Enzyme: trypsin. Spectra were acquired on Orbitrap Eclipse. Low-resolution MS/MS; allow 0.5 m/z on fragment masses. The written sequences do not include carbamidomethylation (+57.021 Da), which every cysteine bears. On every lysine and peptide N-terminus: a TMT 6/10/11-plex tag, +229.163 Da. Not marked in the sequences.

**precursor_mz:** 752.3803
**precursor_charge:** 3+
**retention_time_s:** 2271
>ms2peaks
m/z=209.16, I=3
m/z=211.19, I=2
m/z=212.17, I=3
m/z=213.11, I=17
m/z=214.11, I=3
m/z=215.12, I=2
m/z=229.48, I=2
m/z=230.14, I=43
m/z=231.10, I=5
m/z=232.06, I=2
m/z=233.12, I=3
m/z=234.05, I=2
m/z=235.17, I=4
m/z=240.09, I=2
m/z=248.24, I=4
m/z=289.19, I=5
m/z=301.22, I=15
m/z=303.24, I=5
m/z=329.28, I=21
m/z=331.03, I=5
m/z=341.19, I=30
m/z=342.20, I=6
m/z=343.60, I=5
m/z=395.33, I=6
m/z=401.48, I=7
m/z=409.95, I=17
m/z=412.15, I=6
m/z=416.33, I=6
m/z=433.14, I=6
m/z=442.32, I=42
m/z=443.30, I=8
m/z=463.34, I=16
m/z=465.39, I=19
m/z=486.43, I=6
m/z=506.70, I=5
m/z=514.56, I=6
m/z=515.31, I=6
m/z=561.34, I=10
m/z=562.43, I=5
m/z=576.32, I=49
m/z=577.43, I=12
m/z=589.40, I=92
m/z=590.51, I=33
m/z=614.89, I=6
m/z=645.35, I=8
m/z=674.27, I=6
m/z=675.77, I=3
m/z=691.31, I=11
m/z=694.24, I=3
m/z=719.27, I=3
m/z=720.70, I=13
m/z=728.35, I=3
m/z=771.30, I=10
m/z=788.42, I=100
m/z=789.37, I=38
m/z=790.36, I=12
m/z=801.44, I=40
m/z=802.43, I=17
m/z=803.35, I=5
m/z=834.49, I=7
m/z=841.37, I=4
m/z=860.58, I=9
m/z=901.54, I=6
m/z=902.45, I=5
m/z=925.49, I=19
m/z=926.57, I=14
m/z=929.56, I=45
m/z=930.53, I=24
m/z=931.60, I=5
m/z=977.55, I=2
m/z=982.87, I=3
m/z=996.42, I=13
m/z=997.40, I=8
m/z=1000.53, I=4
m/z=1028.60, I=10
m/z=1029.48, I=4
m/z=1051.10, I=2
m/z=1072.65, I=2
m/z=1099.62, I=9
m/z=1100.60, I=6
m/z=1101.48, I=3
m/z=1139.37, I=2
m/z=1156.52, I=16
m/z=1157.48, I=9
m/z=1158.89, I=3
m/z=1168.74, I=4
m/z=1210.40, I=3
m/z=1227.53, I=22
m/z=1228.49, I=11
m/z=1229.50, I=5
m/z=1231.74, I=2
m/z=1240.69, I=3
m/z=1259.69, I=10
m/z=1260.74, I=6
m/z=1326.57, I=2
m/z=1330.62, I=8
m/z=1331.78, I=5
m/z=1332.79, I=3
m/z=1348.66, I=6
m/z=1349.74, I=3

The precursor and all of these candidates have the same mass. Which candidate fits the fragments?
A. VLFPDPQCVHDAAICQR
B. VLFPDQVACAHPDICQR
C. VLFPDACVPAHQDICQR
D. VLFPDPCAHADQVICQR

It is B, VLFPDQVACAHPDICQR.

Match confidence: 0.99
Matched peaks: 788.42 y6, 589.40 b3, 576.32 y4, 929.56 b6, 442.32 b2, 801.44 b5, 789.37 y6 M+1, 590.51 b3 M+1, 930.53 b6 M+1, 1227.53 y10, 329.28 b1, 925.49 y7, 465.39 b6 2+, 409.95 y10 3+, 802.43 b5 M+1, 1156.52 y9, 463.34 y3 or y7 2+, 301.22 a1, 926.57 y7 M+1, 996.42 y8, 577.43 y4 M+1, 1228.49 y10 M+1, 691.31 y5, 561.34 a3, 1028.60 b7, 771.30 y6-NH3, 1259.69 b9, 1099.62 b8, 1157.48 y9 M+1, 997.40 y8 M+1, 443.30 b2 M+1, 1260.74 b9 M+1, 1100.60 b8 M+1, 674.27 y5-NH3, 303.24 y2, 1029.48 b7 M+1, 1326.57 y11